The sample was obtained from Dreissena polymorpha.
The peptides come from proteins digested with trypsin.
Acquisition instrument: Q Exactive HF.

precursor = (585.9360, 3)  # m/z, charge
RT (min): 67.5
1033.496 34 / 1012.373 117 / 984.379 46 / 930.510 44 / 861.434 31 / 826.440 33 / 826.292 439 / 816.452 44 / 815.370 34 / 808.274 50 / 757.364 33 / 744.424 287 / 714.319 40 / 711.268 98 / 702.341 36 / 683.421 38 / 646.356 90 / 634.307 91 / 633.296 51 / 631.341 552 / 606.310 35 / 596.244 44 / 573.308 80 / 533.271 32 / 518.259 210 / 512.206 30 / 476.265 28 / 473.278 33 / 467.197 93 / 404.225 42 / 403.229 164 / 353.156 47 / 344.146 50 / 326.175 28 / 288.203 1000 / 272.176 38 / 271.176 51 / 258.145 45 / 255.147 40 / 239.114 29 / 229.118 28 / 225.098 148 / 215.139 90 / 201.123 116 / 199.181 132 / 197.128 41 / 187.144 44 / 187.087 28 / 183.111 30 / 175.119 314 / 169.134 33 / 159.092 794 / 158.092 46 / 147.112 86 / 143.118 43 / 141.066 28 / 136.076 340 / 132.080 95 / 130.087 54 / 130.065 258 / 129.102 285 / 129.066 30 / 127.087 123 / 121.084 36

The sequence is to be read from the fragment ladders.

The precursor sits at m/z 585.9360 with charge 3+, so the neutral mass is 1754.786 Da.

Stepping through the y ions from the C-terminus, beginning from water plus a proton (19.018):
y1 175.119: +156.101 = R
y2 288.203: +113.084 = L/I
y3 403.229: +115.026 = D
y4 518.259: +115.030 = D
y5 631.341: +113.082 = L/I
y6 744.424: +113.083 = L/I
y7 930.510: +186.086 = W
From the final y ion to the whole peptide (MH+): 825.28 = a stretch of undetermined residues

b-ion ladder, read starting at the N-terminus, from a single proton (1.007):
b2 225.098: +224.091 = possibly H + S (order not shown)
b(n) 353.156: +128.058 = possibly Q, or A + G (order not shown)
b(n) 467.197: +114.041 = N
b(n) 596.244: +129.047 = E
b(n) 711.268: +115.024 = D
b(n) 826.292: +115.024 = D
b(n) 1012.373: +186.081 = W

Result: [gap 224.091][gap 128.058]NEDDWLLDDLR, incomplete where a mass is shown. Mass does not tell L from I, so L stands for either.

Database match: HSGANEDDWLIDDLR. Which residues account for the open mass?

224.091 = HS (calculated 224.091)
128.058 = GA (calculated 128.059)
The whole peptide comes to 1754.786 Da, against 1754.786 measured.

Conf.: confident
Peak labels: 175.119 y1; 288.203 y2; 403.229 y3; 518.259 y4; 631.341 y5; 744.424 y6; 930.510 y7; 225.098 b2; 353.156 b4; 467.197 b5; 596.244 b6; 711.268 b7; 826.292 b8; 1012.373 b9; 158.092 y1-NH3; 271.176 y2-NH3; 984.379 a9; 129.066 int. GA; 201.123 int. ID-CO; 229.118 int. ID; 344.146 int. IDD; 159.092 imm. W